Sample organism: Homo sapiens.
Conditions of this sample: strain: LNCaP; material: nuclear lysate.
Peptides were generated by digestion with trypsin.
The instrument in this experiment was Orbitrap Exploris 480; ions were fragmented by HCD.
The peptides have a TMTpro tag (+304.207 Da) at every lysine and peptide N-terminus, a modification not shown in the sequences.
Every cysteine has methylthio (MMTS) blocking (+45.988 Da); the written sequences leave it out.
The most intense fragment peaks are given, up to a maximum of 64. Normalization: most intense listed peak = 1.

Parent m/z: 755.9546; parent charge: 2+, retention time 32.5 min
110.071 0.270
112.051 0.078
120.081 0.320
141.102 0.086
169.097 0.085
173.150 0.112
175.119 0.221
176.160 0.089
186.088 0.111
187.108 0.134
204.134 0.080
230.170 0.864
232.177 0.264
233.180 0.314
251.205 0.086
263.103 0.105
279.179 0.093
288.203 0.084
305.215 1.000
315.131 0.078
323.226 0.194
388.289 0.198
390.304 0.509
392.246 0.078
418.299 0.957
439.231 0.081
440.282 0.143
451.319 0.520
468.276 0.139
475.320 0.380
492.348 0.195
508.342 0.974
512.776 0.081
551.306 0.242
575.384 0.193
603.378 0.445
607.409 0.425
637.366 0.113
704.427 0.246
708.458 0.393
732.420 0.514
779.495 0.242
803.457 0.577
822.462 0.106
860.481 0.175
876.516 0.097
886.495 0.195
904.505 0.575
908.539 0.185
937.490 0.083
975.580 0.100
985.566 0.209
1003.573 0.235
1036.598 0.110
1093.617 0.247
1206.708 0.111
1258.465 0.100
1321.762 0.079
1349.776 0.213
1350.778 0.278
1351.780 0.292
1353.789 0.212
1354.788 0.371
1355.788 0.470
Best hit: LGQEATVGK (firm, 99%)
Modifications: only the fixed ones | Chemical formula: C54[13C]14H117N13[15N]4O20 | Calculated monoisotopic mass: 1509.9012 Da | Bonds covered: 8 of 8 | Protein: ATP-citrate synthase (ACLY, P53396) | Residues: 89-97 | Neutral mass: 1509.895 Da | Residues the ladder does not order: none
Ions assigned:
110.071 0.270 ?
112.051 0.078 ?
120.081 0.320 ?
141.102 0.086 ?
169.097 0.085 ?
173.150 0.112 ?
175.119 0.221 ?
176.160 0.089 ?
186.088 0.111 internal GQ
187.108 0.134 ?
204.134 0.080 ?
230.170 0.864 ?
232.177 0.264 ?
233.180 0.314 ?
251.205 0.086 ?
263.103 0.105 ?
279.179 0.093 ?
288.203 0.084 ?
305.215 1.000 tag ion
315.131 0.078 internal GQE
323.226 0.194 ?
388.289 0.198 ?
390.304 0.509 a1
392.246 0.078 ?
418.299 0.957 b1
439.231 0.081 ?
440.282 0.143 ?
451.319 0.520 y1
468.276 0.139 ?
475.320 0.380 b2
492.348 0.195 ?
508.342 0.974 y2
512.776 0.081 ?
551.306 0.242 ?
575.384 0.193 a3
603.378 0.445 b3
607.409 0.425 y3
637.366 0.113 ?
704.427 0.246 a4
708.458 0.393 y4
732.420 0.514 b4
779.495 0.242 y5
803.457 0.577 b5
822.462 0.106 ?
860.481 0.175 ?
876.516 0.097 a6
886.495 0.195 b6-H2O
904.505 0.575 b6
908.539 0.185 y6
937.490 0.083 ?
975.580 0.100 a7
985.566 0.209 b7-H2O
1003.573 0.235 b7
1036.598 0.110 y7
1093.617 0.247 y8
1206.708 0.111 ?
1258.465 0.100 ?
1321.762 0.079 ?
1349.776 0.213 ?
1350.778 0.278 ?
1351.780 0.292 ?
1353.789 0.212 ?
1354.788 0.371 ?
1355.788 0.470 ?